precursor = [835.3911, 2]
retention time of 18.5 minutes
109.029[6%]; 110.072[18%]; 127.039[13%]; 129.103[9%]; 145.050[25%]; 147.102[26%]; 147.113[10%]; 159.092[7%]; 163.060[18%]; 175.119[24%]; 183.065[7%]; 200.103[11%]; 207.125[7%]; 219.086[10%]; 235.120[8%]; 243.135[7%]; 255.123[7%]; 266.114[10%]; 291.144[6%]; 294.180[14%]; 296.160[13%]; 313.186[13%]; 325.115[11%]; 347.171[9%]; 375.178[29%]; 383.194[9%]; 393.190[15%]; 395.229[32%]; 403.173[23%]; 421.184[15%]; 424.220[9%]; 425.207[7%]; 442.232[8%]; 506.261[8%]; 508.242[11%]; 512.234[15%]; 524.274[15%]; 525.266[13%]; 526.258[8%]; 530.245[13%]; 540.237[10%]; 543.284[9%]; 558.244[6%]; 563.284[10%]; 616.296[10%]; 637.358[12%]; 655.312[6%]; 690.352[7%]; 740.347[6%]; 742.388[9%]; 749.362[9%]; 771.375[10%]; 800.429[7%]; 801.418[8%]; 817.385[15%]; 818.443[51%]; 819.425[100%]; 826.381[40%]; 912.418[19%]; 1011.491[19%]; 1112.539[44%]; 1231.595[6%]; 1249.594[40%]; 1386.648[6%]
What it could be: {"EGPHHTVYWTTGER": "near certain"}
PTMs: none
Molecular formula: C74H104N22O23
Share of listed intensity explained: 36%
Cleavages seen: 9 of 13
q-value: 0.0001
Protein match: MORN repeat-containing protein 3 (CHLRE_07g328350v5, A0A2K3DJP7)
Protein positions: 33-46
Observed mass: 1668.768 Da
Order not fixed by the main ion series: E1-P3, G12-E13
Annotation: 110.072 -> immonium H | 159.092 -> immonium W | 175.119 -> y1 | 266.114 -> b3-H2O | 393.190 -> a4 | 403.173 -> b4-H2O | 421.184 -> b4 | 530.245 -> a5 | 540.237 -> b5-H2O | 558.244 -> b5 | 563.284 -> y5 | 616.296 -> y10-H2O^2 | 655.312 -> b11^2 | 740.347 -> b7-H2O | 749.362 -> y6 | 826.381 -> precursor-H2O^2 | 912.418 -> y7 | 1011.491 -> y8 | 1112.539 -> y9 | 1231.595 -> y10-H2O | 1249.594 -> y10 | 1386.648 -> y11

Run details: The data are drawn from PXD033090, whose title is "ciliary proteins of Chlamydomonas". This sample is of Chlamydomonas reinhardtii origin. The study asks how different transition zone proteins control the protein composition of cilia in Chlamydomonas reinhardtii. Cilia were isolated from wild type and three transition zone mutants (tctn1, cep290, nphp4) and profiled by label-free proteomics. Sample conditions: strain: 21gr (CC-1690, mt+); genotype: wild type; material: cilia. The enzyme used for digestion was trypsin. Measured on Q Exactive HF (HCD).